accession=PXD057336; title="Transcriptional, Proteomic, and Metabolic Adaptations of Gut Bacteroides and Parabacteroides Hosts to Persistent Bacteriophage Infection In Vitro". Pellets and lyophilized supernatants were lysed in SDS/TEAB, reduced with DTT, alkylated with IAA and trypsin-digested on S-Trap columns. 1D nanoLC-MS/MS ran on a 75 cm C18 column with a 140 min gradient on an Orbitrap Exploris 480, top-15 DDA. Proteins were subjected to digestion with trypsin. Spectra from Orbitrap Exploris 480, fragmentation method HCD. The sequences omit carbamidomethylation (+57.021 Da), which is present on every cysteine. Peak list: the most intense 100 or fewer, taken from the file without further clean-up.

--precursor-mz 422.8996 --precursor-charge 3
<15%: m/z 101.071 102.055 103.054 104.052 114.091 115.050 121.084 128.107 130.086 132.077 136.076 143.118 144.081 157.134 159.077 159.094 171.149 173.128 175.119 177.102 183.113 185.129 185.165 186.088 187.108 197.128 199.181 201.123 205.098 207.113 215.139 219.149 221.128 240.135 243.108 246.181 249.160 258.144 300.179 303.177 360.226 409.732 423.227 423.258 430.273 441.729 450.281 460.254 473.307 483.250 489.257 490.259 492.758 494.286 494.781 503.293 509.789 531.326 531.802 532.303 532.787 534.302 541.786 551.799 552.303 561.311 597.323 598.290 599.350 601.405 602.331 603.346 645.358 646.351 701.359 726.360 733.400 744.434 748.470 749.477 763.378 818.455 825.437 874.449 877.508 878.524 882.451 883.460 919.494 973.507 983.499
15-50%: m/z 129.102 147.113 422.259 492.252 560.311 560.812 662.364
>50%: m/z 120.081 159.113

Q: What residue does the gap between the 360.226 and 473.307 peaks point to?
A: A gap of 113.081 fits leucine or isoleucine (L/I), residue mass 113.084.

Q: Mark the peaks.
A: 147.113 y1 +K, 246.181 y2 +V, 360.226 y3 +N, 473.307 y4 +I, 601.405 y5 +K, 748.470 y6 +F, 877.508 y7 +E, 503.293 y8(2+) +Q, 531.802 y9(2+) +G, 560.311 y10(2+) +G, 205.098 b2 +FG, 129.102 y1-H2O, 130.086 y1-NH3, 494.286 y8-H2O(2+), 494.781 y8-NH3(2+), 551.799 y10-NH3(2+), 177.102 a2, 243.108 int. GGQ, 101.071 immonium Q, 102.055 immonium E, 120.081 immonium F, 121.084 immonium F isotope, 532.303 y9(2+) isotope, 552.303 y10-NH3(2+) isotope, 560.812 y10(2+) isotope, 561.311 y10(2+) 2nd isotope, 749.477 y6 isotope

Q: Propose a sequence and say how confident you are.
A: FGGQEFKINVK (99%)
Likely interfering peptide: SVVTGVEM(+15.99)FRK, 3+, precursor 423.56. Ions: 187.108 b2, 450.281 y3, 726.360 y5, 882.451 y7, 983.499 y8